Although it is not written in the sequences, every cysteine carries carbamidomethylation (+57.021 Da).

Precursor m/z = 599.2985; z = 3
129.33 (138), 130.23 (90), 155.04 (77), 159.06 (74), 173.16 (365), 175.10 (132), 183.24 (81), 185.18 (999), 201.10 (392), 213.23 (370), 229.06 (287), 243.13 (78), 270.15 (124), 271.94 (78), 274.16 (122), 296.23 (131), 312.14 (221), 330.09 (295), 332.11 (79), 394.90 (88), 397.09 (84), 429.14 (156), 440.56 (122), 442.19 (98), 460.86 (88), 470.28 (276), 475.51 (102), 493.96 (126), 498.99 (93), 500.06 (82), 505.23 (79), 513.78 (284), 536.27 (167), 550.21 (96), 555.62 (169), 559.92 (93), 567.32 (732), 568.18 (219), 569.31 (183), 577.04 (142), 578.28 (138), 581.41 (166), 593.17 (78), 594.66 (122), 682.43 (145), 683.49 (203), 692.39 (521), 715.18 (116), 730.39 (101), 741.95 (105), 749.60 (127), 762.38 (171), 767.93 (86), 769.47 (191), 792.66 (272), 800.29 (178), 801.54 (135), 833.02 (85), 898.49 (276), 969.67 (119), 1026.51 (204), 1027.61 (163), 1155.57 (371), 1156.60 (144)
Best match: LVTVEVEGAESDPSAHR
Confidence in the match: confident, 99%
Elemental formula: C75H122N22O29
Precursor mass error: -0.6 ppm
Explained intensity: 50%
Taxon: Methylorubrum extorquens
Residues the ladder does not order: L1-V2, G8-E10, S14-A15
Marked peaks: 175.10 = y1, 312.14 = y2, 470.28 = y4, 567.32 = y5, 682.43 = y6, 769.47 = y7, 1026.51 = y10, 513.78 = y10^2, 1155.57 = y11, 692.39 = y13^2, 741.95 = y14^2, 792.66 = y15^2, 213.23 = b2, 271.94 = b5^2, 683.49 = y13-18^2, 296.23 = b3-18, 185.18 = a2, 898.49 = y8 or b9, 568.18 = y5 iso1, 1156.60 = y11 iso1

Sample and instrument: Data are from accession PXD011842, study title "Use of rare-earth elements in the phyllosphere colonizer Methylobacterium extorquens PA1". The biological source of the sample is Methylorubrum extorquens PA1. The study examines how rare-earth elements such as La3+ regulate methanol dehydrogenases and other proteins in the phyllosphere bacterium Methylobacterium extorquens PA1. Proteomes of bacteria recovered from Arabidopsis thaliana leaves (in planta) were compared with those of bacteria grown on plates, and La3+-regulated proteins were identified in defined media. Conditions of this sample: strain: PA1; material: bacterial cells. The peptides come from proteins digested with trypsin. The instrument was Orbitrap Fusion, and the fragmentation method was HCD. The fragment scans are low resolution (about ±0.5 m/z).